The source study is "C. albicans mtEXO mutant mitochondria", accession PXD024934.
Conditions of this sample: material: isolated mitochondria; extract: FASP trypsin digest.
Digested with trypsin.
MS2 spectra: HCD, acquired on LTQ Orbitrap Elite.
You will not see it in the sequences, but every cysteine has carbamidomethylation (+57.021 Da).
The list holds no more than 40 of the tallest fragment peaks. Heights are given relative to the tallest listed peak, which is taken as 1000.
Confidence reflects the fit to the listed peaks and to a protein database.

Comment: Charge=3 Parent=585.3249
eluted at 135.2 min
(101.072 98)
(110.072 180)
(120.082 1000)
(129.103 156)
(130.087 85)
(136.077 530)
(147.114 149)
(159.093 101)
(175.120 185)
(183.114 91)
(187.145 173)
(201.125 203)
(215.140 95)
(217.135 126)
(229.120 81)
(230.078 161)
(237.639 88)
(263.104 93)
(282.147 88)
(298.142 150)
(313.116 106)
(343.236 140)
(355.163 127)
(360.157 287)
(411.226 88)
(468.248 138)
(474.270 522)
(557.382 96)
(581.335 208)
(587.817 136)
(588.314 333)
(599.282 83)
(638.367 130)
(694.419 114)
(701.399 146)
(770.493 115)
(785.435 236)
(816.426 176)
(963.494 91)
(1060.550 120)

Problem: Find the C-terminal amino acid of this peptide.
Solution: The residue is arginine (R).

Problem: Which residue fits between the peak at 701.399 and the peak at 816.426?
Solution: For a gap of 115.027, the match is aspartate (D), with residue mass 115.027.

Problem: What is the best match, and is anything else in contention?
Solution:
  IGPAEILPFDINPTTR | very strong, 99%

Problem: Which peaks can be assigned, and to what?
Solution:
immonium F	120.082
y1	175.120
DI-CO internal	201.125
DI internal	229.120
y4(2+)	237.639
FD internal	263.104
PAE internal	298.142
GPAE internal	355.163
PFD internal	360.157
PAEI internal	411.226
b5	468.248
y4	474.270
b6	581.335
y5	588.314
b7	694.419
y6	701.399
y7	816.426
y8	963.494
y9	1060.550

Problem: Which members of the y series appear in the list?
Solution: y1, y4, y5, y6, y7, y8 and y9.

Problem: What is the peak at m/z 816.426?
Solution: The identity of the m/z 816.426 peak is y7: the last 7 residues (DINPTTR), charge 1+.

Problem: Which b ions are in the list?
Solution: b5, b6 and b7.

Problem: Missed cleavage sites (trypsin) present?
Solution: No site was missed.